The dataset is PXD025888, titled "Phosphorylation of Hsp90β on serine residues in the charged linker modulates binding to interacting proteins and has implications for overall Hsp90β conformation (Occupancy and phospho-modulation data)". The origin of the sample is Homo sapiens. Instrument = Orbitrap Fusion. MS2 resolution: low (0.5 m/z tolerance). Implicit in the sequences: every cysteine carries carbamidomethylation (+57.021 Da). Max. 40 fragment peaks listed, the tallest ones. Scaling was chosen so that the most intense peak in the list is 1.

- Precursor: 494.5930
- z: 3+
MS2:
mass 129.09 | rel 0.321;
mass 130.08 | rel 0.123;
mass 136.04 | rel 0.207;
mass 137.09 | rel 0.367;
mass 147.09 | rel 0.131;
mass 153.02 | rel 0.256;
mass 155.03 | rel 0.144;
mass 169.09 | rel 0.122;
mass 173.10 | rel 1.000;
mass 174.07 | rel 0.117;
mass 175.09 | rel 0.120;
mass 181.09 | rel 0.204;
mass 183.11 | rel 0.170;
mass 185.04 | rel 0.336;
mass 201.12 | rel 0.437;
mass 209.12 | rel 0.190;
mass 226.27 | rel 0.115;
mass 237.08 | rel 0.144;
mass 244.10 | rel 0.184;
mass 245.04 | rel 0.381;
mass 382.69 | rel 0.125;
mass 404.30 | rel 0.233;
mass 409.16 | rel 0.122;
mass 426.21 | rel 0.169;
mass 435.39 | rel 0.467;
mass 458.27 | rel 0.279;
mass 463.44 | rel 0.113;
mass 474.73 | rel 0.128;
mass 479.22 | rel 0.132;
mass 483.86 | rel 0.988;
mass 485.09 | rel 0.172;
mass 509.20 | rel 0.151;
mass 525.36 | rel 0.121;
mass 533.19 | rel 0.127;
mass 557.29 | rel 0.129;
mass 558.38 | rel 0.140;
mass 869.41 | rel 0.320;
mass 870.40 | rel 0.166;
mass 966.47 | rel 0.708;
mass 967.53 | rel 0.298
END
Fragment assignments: y(1) 185.04; y(3) 458.27; y(7) 869.41; y(7)(2+) 435.39; y(8) 966.47; y(8)(2+) 483.86; y(9)(2+) 557.29; y(10)(3+) 404.30; b(2) 201.12; y(7)-H2O(2+) 426.21; y(8)-H2O(2+) 474.73; b(2)-H2O 183.11; a(2) 173.10; a(3) 244.10; y(7)+i 870.40; y(8)+i 967.53
Call: TVAPM[+15.9949]PPAQDHK[+8.0142]R[+10.0083]
Match confidence: 99%
Competing matches: none in contention
Elemental formula: C50[13C]12H102N14[15N]6O19S | Protein match: Trifunctional purine biosynthetic protein adenosine-3 (GART, P22102) | Location: 208-220 | Taxon: Homo sapiens